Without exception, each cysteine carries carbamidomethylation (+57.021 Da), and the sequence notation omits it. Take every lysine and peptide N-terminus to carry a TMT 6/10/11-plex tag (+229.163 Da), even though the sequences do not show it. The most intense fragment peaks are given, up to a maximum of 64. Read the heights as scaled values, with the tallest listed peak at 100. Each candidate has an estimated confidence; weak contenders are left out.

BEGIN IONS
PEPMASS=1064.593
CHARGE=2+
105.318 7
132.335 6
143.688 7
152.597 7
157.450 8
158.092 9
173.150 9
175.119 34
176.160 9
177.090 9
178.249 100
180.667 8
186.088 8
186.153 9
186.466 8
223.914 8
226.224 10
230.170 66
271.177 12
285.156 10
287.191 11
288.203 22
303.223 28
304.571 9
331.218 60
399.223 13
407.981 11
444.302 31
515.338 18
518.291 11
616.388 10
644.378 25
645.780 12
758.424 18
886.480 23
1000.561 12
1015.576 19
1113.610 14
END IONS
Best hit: TLAENAGLNPISTVTELR (confidence 99%)
Modified residues: only the fixed ones
Chemical formula: C89[13C]4H159N24[15N]O31
Explained intensity: 62%
Cleavages seen: 10 of 17
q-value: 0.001
Protein: T-complex protein 1 subunit delta (CCT4, P50991)
Location: 464-481
Matched peaks:
175.119: y1
288.203: y2
518.291: y4
1015.576: y9
331.218: b1
444.302: b2
515.338: b3
644.378: b4
758.424: b5
886.480: b7
1113.610: b9
158.092: y1-NH3
271.177: y2-NH3
303.223: a1
616.388: a4
186.088: internal NA
285.156: internal GLN
399.223: internal PIST
230.170: tag ion

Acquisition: The origin of the sample is Homo sapiens. Secretomes dried, processed by SP3, digested with trypsin/LysC, TMT-labelled, pooled, high-pH reversed-phase fractionated into 8 fractions; nanoLC C18 50 cm, DDA on Q Exactive Plus or Orbitrap Fusion Lumos. Sample conditions: material: secretome (cell culture supernatant). Proteins were digested with trypsin.